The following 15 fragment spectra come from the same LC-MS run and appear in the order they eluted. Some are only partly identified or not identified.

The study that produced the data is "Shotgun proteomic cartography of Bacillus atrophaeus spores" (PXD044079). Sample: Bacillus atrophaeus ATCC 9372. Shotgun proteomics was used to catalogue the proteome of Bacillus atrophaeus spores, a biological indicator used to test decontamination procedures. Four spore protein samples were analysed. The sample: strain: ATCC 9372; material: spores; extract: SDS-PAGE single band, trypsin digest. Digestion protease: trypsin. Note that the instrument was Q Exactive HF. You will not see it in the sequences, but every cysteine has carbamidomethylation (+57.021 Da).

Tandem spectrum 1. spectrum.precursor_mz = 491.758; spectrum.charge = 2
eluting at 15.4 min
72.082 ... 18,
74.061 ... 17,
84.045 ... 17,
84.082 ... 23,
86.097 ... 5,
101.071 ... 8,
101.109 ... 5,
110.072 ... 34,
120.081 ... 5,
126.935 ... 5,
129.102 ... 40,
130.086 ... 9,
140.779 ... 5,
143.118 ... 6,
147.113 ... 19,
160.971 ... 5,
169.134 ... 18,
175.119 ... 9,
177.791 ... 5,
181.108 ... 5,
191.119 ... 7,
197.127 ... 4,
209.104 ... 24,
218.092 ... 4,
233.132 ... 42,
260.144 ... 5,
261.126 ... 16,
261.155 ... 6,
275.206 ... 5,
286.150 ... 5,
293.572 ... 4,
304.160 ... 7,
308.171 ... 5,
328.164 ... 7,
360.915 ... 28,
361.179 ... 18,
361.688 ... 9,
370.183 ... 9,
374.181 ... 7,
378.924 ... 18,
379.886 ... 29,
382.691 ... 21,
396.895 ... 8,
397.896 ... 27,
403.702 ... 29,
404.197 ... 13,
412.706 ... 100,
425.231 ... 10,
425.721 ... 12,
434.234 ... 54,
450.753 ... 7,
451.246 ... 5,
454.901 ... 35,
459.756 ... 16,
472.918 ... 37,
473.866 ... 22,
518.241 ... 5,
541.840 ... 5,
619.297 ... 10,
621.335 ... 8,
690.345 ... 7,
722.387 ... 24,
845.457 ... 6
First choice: M[+15.9949]LTTNMKK 90%
Chemical formula: C40H75N11O13S2 | Residues whose order the peaks leave open: M1-L2, T4-M6
Peak labels:
a2+ 233.132
y1-H2O+ 129.102
y6+ 722.387
immonium K-NH3 84.082
y1+ 147.113
immonium T 74.061
prec-CH4SO++ 459.756
b2+ 261.126
y1-NH3+ 130.086
y5+ 621.335
y2+ 275.206
immonium L/I 86.097
immonium K 101.109
b2-CH4SO+ 197.127

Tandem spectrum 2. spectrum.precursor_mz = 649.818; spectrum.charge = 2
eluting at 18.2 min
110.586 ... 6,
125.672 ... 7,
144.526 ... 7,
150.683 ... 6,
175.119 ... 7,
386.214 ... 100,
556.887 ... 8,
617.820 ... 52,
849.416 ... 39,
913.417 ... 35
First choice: RPGSM[+15.9949]GPVDPNR 60%
Peak labels:
y3+ 386.214
prec-CH4SO++ 617.820
b9-CH4SO+ 849.416
b9+ 913.417
y1+ 175.119

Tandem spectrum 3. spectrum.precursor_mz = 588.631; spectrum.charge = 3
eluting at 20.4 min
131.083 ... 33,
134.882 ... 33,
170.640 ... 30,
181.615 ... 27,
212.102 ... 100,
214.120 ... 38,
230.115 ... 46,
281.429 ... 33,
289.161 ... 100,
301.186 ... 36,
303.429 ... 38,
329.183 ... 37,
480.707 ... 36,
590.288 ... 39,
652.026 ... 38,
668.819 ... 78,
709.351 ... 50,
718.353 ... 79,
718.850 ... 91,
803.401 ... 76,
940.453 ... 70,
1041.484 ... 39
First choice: ASAVVGTHTHVQTADNR 90%
Chemical formula: C72H118N26O26 | Residues whose order the peaks leave open: A1-A3, G6-T9, V11-D15, N16-R17
Peak labels:
y2+ 289.161
b3-H2O+ 212.102
y13++ isotope 718.850
y13++ 718.353
y12++ 668.819
y7+ 803.401
y8+ 940.453
y13-H2O++ 709.351
b3+ 230.115
b4+ 329.183
a4+ 301.186
a2+ 131.083

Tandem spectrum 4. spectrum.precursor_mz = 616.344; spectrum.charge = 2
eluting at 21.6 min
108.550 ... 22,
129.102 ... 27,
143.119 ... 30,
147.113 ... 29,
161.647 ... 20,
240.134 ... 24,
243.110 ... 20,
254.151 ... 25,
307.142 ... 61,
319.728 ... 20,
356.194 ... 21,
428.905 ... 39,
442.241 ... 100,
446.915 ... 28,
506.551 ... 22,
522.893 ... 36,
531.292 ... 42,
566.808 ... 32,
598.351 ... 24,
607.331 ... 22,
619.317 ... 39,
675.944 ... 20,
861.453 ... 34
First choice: VATVNKGAAICK 99%
Chemical formula: C52H94N16O16S | Residues whose order the peaks leave open: T3-V4, N5-K6, G7-I10
Peak labels:
y2+ 307.142
y10++ 531.292
y6+ 619.317
y8+ 861.453
y11++ 566.808
a2+ 143.119
y1+ 147.113
y1-H2O+ 129.102
b3-H2O+ 254.151
prec-H2O++ 607.331

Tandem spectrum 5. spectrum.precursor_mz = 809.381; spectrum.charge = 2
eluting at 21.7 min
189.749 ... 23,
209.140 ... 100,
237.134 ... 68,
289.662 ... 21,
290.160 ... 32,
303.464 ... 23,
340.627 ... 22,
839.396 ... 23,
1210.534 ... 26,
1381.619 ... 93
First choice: HVATNQQGGQMQYR 60%
Peak labels:
a2+ 209.140
y12+ 1381.619
b2+ 237.134
b3-H2O+ 290.160
y7+ 839.396

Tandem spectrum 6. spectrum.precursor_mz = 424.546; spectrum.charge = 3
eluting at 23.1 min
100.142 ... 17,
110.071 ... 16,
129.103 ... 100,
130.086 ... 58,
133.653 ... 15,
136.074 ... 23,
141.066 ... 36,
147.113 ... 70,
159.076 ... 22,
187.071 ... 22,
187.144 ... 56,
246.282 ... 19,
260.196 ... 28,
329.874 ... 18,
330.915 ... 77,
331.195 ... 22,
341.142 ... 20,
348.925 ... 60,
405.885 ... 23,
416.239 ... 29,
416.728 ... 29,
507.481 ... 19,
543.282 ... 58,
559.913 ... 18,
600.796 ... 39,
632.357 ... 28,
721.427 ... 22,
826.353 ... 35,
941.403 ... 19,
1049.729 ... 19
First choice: ADENRPEAEIK 90%
Chemical formula: C52H86N16O21 | Residues whose order the peaks leave open: E3-E9
Peak labels:
y1-H2O+ 129.103
y1+ 147.113
y1-NH3+ 130.086
y9++ 543.282
y10++ 600.796
y2+ 260.196
a2+ 159.076
b2+ 187.071

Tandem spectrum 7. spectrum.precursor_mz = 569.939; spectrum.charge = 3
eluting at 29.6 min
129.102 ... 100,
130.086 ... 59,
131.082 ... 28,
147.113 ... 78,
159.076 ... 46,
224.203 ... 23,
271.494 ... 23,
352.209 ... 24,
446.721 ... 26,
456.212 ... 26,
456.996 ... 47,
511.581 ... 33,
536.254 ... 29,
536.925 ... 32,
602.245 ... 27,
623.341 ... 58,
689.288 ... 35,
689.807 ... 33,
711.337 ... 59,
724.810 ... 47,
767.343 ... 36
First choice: TGQGKEMSEHYEALK 90%
Chemical formula: C72H114N20O26S | Residues whose order the peaks leave open: G4-H10, Y11-E12
Peak labels:
y1-H2O+ 129.102
y1+ 147.113
y1-NH3+ 130.086
y12++ 711.337
y5+ 623.341
b13++ 724.810
b2+ 159.076
b12++ 689.288
y14+++ 536.254
a2+ 131.082

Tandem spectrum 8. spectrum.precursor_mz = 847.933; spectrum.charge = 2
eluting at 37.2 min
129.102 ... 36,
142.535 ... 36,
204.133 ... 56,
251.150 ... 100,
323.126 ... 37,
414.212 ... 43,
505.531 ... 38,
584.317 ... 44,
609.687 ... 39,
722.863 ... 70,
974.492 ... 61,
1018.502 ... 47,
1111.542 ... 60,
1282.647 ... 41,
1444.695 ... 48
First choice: LHYGIHGTNNPSSIGK 90%
Chemical formula: C74H115N23O23 | Residues whose order the peaks leave open: L1-H2, G4-I5, G7-I14, G15-K16
Peak labels:
b2+ 251.150
y14++ 722.863
y10+ 974.492
y11+ 1111.542
y2+ 204.133
y14+ 1444.695
b5+ 584.317
b3+ 414.212
y1-H2O+ 129.102

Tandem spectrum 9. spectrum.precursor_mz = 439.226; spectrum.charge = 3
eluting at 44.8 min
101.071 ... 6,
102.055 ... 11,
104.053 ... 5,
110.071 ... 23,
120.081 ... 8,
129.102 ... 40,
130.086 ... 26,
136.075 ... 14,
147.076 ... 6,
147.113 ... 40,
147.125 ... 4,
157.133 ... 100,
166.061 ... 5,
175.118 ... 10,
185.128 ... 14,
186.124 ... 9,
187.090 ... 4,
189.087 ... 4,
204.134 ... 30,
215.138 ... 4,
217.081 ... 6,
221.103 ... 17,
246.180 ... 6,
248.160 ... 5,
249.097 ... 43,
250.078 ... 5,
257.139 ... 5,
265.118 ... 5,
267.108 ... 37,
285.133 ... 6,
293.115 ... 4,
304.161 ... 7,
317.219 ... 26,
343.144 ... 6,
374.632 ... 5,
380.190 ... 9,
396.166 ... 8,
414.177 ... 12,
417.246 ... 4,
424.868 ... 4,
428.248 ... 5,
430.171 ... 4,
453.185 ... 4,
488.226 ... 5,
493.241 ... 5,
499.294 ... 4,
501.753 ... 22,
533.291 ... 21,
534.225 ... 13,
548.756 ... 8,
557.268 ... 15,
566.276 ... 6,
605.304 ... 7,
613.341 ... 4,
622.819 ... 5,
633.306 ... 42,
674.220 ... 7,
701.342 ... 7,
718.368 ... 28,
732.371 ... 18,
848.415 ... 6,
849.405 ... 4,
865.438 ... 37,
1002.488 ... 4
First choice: AIEHFGQSELGK 99%
Chemical formula: C58H90N16O19 | Residues whose order the peaks leave open: G6-Q7, S8-E9
Peak labels:
a2+ 157.133
int. EH-H2O 249.097
y1-H2O+ 129.102
y1+ 147.113
int. EH 267.108
y8+ 865.438
y2+ 204.134
y7+ 718.368
y1-NH3+ 130.086
y3+ 317.219
immonium H 110.071
y9++ 501.753
y5+ 533.291
y10-H2O++ 557.268
b2+ 185.128
int. EHF 414.177
immonium E 102.055
int. IEH 380.190
y2-H2O+ 186.124
immonium F 120.081
int. EHF-H2O 396.166
y7-NH3+ 701.342
int. HF 285.133
y10++ 566.276
y8-NH3+ 848.415
int. SE 217.081
immonium Q 101.071
y9-NH3++ 493.241
int. HF-CO 257.139
y4-H2O+ 428.248
y11++ 622.819
int. SE-CO 189.087
y9+ 1002.488

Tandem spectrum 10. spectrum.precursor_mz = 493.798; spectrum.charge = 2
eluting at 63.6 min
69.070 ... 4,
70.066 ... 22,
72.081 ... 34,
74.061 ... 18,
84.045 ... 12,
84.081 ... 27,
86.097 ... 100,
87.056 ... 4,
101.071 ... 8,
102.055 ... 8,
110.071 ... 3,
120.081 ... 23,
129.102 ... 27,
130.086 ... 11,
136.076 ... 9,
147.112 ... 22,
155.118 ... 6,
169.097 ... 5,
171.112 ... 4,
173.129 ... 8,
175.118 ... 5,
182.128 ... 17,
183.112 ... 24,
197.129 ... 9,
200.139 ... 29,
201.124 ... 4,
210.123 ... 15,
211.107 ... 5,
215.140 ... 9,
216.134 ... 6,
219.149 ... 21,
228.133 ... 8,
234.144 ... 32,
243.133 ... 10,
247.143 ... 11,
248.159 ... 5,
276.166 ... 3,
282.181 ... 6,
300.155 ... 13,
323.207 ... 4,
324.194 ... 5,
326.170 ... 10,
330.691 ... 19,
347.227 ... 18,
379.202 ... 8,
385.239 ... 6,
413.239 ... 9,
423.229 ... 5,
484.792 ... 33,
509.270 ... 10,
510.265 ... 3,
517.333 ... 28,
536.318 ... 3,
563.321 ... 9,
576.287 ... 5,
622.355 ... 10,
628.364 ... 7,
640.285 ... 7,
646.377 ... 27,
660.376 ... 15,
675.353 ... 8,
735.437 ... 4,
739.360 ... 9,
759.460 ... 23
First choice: QVIEGIISK 99%
Chemical formula: C44H79N11O14 | Residues whose order the peaks leave open: Q1-V2, G5-I6
Peak labels:
immonium L/I 86.097
immonium V 72.081
prec-H2O++ 484.792
y2+ 234.144
a2+ 200.139
y5+ 517.333
y6+ 646.377
immonium K-NH3 84.081
y1-H2O+ 129.102
int. IS-H2O 183.112
y7+ 759.460
y1+ 147.112
y3+ 347.227
b2-H2O+ 210.123
int. IEG 300.155
immonium E-H2O 84.045
y1-NH3+ 130.086
b6-H2O+ 622.355
int. IE 243.133
b5-H2O+ 509.270
int. IE-CO 215.140
int. IEGI 413.239
int. IS-CO 173.129
a1+ 101.071
b2+ 228.133
immonium E 102.055
y6-H2O+ 628.364
y2-H2O+ 216.134
b3-NH3+ 324.194
b2-NH3+ 211.107
b3-H2O+ 323.207
b7-H2O+ 735.437
int. GI 171.112
int. IS 201.124

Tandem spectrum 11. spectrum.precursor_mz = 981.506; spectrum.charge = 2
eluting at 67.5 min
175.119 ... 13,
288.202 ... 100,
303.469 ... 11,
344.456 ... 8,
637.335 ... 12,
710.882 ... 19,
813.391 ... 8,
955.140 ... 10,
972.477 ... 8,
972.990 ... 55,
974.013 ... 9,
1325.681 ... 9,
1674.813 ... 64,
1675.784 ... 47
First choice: NVNVDRDAAIKEYADLR 90%
Chemical formula: C83H136N26O29 | Residues whose order the peaks leave open: N1-D5, R6-D7, A8-E12, Y13-D15
Peak labels:
y2+ 288.202
b15+ 1674.813
prec-NH3++ 972.990
y12++ 710.882
y1+ 175.119
y5+ 637.335
b12+ 1325.681
b7+ 813.391

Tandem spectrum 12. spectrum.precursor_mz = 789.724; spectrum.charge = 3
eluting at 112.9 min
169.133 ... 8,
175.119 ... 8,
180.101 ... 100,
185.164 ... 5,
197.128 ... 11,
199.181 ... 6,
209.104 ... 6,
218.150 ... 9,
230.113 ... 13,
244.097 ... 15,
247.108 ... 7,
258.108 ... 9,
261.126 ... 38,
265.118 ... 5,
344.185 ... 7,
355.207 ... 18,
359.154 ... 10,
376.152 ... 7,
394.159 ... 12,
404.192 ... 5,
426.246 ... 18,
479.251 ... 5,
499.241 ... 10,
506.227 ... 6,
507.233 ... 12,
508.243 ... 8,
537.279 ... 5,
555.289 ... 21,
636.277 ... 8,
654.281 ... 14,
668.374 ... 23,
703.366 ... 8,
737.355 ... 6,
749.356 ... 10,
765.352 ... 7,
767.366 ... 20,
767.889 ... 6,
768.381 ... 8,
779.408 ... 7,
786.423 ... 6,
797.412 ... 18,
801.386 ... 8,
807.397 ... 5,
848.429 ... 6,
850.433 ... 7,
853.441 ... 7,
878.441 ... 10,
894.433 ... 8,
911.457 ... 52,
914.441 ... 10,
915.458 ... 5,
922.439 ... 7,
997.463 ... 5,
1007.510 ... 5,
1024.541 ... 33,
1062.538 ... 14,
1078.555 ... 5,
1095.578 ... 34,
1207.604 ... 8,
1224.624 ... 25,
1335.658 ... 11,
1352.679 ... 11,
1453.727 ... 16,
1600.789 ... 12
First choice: LM[+15.9949]YTEIFTQEALNEIEAHAK 99%
Chemical formula: C105H163N25O35S | Residues whose order the peaks leave open: L1-M2, Y3-E5, A19-K20
Peak labels:
y8+ 911.457
b2+ 261.126
y10+ 1095.578
y9+ 1024.541
y11+ 1224.624
y6+ 668.374
y5+ 555.289
b6+ 767.366
y3+ 355.207
y4+ 426.246
y7+ 797.412
y13+ 1453.727
b5+ 654.281
int. TQ 230.113
int. YTE 394.159
y14+ 1600.789
b2-CH4SO+ 197.128
y12-NH3+ 1335.658
y12+ 1352.679
b7+ 914.441
b6-H2O+ 749.356
int. TQE 359.154
int. QE 258.108
y2+ 218.150
y11-NH3+ 1207.604
y8-NH3+ 894.433
b6-CH4SO+ 703.366
b7-CH4SO+ 850.433
int. YT-H2O 247.108
y7-H2O+ 779.408
int. YTE-H2O 376.152
int. AH 209.104
int. FTQE 506.227
y9-NH3+ 1007.510
y5-H2O+ 537.279
b8-H2O+ 997.463
y10-NH3+ 1078.555
int. YT 265.118

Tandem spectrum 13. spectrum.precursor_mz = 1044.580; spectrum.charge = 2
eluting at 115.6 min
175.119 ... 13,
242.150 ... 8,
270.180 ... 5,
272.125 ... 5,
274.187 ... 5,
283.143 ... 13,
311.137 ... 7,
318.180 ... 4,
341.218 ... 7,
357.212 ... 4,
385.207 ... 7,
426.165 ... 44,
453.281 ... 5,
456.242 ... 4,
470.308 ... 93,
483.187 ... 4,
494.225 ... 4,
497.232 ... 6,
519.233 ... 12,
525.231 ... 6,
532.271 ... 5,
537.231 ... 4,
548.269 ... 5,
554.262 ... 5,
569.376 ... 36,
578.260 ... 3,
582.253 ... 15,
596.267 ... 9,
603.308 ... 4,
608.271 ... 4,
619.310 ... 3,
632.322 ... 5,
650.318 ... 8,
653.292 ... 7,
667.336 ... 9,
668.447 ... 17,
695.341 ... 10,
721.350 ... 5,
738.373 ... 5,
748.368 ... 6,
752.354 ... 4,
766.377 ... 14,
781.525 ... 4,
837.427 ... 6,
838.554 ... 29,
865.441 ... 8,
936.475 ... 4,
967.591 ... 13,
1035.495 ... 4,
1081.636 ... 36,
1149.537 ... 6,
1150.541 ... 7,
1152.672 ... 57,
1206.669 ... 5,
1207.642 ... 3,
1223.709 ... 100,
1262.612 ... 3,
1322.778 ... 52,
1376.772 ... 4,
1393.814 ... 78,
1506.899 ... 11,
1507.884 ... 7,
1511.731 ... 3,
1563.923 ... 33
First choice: FYDVGIAVAANEGLVVPVVR 99%
Chemical formula: C97H154N24O27 | Residues whose order the peaks leave open: F1-Y2, P17-V18
Peak labels:
y12+ 1223.709
y4+ 470.308
y14+ 1393.814
y11+ 1152.672
y13+ 1322.778
b3+ 426.165
y5+ 569.376
y10+ 1081.636
y16+ 1563.923
y8+ 838.554
y6+ 668.447
b5+ 582.253
b7+ 766.377
y9+ 967.591
a2+ 283.143
y1+ 175.119
y15+ 1506.899
b6+ 695.341
int. GIA 242.150
b8+ 865.441
int. VGIA 341.218
int. DVGI 385.207
b2+ 311.137
b4+ 525.231
b7-H2O+ 748.368
int. DVG 272.125
a5+ 554.262
y4-NH3+ 453.281
int. VGI 270.180
y2+ 274.187
y7+ 781.525
b9+ 936.475

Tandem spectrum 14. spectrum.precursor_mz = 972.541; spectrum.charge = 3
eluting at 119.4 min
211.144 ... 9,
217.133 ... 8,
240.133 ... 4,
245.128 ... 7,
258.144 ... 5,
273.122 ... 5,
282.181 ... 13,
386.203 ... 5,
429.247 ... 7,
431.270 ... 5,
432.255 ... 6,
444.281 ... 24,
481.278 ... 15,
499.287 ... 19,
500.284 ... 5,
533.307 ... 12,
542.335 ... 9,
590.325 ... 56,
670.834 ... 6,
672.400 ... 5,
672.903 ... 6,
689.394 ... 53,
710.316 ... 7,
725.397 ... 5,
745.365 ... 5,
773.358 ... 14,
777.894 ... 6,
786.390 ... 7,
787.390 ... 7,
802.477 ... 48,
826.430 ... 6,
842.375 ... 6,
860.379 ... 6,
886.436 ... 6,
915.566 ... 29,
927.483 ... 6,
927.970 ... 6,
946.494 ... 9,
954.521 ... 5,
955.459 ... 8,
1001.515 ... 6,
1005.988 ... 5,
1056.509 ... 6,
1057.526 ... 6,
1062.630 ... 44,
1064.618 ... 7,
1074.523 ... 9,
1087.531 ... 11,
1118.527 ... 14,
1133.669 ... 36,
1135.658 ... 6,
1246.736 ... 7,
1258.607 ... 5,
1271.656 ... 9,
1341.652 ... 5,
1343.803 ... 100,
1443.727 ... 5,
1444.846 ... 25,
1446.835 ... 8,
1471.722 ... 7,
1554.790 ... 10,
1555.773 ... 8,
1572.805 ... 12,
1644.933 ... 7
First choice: EQKLPFGGGSGGGVSITPIAFLIVGTTGVR 99%
Chemical formula: C132H215N35O39 | Residues whose order the peaks leave open: E1-K3, P5-S10, G11-V14, S15-I16, T27-R30
Peak labels:
y13+ 1343.803
y6+ 590.325
y7+ 689.394
y8+ 802.477
y10+ 1062.630
y11+ 1133.669
y9+ 915.566
y14+ 1444.846
b4+ 499.287
b4-H2O+ 481.278
int. PIA 282.181
y5+ 533.307
b17+ 1572.805
b17-H2O+ 1554.790
int. LP 211.144
b14+ 1271.656
int. PIAFL 542.335
b17-NH3+ 1555.773
int. PF-CO 217.133
y12+ 1246.736
int. PIAF 429.247
int. PF 245.128
b18-H2O++ 826.430
y4+ 432.255
y13++ isotope 672.903
b10+ 1001.515
b20++ 927.483
b17-H2O++ 777.894
b15-H2O++ 670.834
b3+ 386.203
int. VGT 258.144
b15-NH3+ 1341.652
b6-H2O+ 725.397
y13++ 672.400
int. VGT-H2O 240.133

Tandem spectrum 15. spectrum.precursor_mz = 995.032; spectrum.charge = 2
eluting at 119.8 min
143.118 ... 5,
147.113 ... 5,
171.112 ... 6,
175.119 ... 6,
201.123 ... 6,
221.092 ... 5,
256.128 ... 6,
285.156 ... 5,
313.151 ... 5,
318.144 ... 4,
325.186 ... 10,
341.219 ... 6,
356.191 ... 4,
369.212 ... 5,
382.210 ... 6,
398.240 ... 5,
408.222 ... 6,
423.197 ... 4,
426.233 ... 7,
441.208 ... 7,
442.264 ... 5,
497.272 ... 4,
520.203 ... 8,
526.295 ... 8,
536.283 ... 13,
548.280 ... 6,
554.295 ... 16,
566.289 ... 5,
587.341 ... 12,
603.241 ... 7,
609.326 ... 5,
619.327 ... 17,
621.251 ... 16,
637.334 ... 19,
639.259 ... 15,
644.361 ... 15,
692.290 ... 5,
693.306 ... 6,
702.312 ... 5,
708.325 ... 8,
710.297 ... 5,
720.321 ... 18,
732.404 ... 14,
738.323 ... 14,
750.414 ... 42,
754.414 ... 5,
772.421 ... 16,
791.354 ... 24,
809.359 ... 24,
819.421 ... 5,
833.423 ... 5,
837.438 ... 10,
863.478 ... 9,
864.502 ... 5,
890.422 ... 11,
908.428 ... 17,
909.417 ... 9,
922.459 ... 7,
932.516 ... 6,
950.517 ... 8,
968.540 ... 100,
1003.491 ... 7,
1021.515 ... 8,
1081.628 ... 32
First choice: TSDYTAVAVIPVGAGPSAISI 90%
Chemical formula: C89H145N21O30 | Residues whose order the peaks leave open: T1-A6, P11-V12, G13-A14, P16-I21
Peak labels:
y11+ 968.540
y12+ 1081.628
b8+ 809.359
b8-H2O+ 791.354
b7-H2O+ 720.321
b9+ 908.428
y9+ 772.421
b6-H2O+ 621.251
b6+ 639.259
y7+ 644.361
b7+ 738.323
y6+ 587.341
b9-H2O+ 890.422
int. PVGA 325.186
y11-H2O+ 950.517
b10+ 1021.515
b10-H2O+ 1003.491
int. AVAV 341.219
int. PSA 256.128
int. PVGAG 382.210
int. AV 171.112
y2-H2O+ 201.123
int. AGPS 313.151
int. VGAG 285.156
int. PSAI 369.212
y9-H2O+ 754.414
int. AV-CO 143.118